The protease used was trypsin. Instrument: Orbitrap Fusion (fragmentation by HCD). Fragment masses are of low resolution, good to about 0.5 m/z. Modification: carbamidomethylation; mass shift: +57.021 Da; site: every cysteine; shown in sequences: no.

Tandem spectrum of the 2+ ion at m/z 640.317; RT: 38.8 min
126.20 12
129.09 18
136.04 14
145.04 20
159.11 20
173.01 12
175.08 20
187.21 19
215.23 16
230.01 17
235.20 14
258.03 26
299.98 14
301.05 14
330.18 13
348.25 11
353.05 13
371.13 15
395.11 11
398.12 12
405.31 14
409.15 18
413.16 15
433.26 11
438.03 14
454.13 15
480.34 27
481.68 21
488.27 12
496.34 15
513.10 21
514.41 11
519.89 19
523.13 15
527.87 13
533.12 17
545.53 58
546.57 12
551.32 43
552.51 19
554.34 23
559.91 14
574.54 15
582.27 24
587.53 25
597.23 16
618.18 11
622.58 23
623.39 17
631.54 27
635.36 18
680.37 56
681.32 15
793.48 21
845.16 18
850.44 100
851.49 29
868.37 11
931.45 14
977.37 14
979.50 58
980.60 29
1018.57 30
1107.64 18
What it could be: {"TAQEGLEAAYAR": "99%"}
Elemental formula: C54H86N16O20
Calculated monoisotopic mass: 1278.6204 Da
Matched intensity: 50%
Bonds covered: 9 of 11
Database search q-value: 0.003
Measured neutral mass: 1278.619 Da
Peptide ends: one end was not made by the enzyme
Order taken from the database: T1-A2, Y10-A11
Identified fragments: {"y1": 175.08, "y3": 409.15, "y4": 480.34, "y5": 551.32, "y6": 680.37, "y7": 793.48, "y8": 850.44, "y9": 979.50, "y10": 1107.64, "y10^2": 554.34, "b2": 173.01, "b3": 301.05, "y10-18^2": 545.53, "b4-17": 413.16, "b6-18": 582.27, "a2": 145.04, "prec-18^2": 631.54, "Y immonium": 136.04, "y5 iso1": 552.51, "y6 iso1": 681.32, "y8 iso1": 851.49, "y9 iso1": 980.60}